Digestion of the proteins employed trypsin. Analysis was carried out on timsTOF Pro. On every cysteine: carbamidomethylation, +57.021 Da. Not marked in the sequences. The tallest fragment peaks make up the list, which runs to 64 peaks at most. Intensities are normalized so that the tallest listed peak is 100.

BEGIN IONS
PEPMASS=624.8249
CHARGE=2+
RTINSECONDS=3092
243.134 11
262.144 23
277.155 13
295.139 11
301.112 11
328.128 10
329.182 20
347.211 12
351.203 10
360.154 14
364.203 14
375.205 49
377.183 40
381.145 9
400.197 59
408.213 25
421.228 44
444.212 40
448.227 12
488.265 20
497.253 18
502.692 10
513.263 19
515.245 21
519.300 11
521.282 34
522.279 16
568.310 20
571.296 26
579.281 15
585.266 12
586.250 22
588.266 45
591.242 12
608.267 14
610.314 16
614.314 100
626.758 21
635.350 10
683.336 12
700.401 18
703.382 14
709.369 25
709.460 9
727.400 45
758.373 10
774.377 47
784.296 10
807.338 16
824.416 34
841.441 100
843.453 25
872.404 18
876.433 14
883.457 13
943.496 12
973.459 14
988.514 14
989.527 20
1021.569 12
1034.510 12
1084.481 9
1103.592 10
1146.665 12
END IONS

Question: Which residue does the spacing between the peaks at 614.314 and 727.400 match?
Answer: A difference of 113.086 is observed; it matches leucine or isoleucine (L/I), residue mass 113.084.

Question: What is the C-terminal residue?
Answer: E, that is, glutamate.

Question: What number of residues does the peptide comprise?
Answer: Its length is 11 residues.

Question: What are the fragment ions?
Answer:
mz,ion
408.213,y3
1034.510,y9
329.182,b3
444.212,b4
515.245,b5
614.314,b6
727.400,b7
841.441,b8
988.514,b9
243.134,y2-H2O
824.416,b8-NH3
301.112,int NDA
375.205,int INF

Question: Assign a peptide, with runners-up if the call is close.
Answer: ITNDAVINFLE (very high)